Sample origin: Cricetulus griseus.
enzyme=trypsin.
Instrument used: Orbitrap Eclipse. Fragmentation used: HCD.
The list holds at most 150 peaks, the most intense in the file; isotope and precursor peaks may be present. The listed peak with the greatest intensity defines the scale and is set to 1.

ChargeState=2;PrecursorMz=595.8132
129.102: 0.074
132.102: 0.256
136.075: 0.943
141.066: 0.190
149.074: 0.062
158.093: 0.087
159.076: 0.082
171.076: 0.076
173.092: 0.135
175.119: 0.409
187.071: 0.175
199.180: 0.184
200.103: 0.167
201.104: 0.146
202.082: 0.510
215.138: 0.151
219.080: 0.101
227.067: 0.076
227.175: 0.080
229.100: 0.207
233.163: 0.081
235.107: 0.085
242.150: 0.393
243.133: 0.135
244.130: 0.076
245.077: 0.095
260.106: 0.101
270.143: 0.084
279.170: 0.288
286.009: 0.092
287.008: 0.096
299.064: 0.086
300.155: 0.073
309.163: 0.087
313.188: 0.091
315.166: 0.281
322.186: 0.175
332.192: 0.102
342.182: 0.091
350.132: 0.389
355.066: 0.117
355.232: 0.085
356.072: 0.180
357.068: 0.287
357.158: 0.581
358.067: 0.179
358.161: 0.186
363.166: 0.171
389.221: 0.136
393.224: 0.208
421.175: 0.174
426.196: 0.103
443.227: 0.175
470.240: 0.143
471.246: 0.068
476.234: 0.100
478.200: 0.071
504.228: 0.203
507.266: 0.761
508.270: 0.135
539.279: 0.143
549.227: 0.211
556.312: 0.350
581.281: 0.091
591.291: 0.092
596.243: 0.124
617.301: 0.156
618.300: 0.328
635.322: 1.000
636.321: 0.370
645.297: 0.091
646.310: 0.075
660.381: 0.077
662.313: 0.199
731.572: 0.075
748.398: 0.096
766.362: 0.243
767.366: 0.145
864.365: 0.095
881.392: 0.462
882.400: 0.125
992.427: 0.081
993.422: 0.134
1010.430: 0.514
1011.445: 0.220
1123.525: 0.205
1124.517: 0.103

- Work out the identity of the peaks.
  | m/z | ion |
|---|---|
| 132.102 | y1+ |
| 279.170 | y2+ |
| 635.322 | y5+ |
| 748.398 | y6+ |
| 202.082 | b2+ |
| 315.166 | b3+ |
| 443.227 | b4+ |
| 556.312 | b5+ |
| 389.221 | y3-H2O+ |
| 618.300 | y5-NH3+ |
| 426.196 | b4-NH3+ |
| 539.279 | b5-NH3+ |
| 342.182 | LPM internal |
| 355.232 | LQL internal |
| 357.158 | PMQ internal |
| 470.240 | QLPM internal |
| 504.228 | PMQF internal |
| 358.161 | PMQ internal isotope |
| 471.246 | QLPM internal isotope |
| 636.321 | y5+ isotope |

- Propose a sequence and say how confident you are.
  SNLQLPMQFL (confidence 99%)

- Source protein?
  NPC intracellular cholesterol transporter 1 precursor (NPC1, Q9JLG3), residues 85 to 94 (other genes whose proteins hold it: 2).

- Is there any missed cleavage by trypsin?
  No site was missed.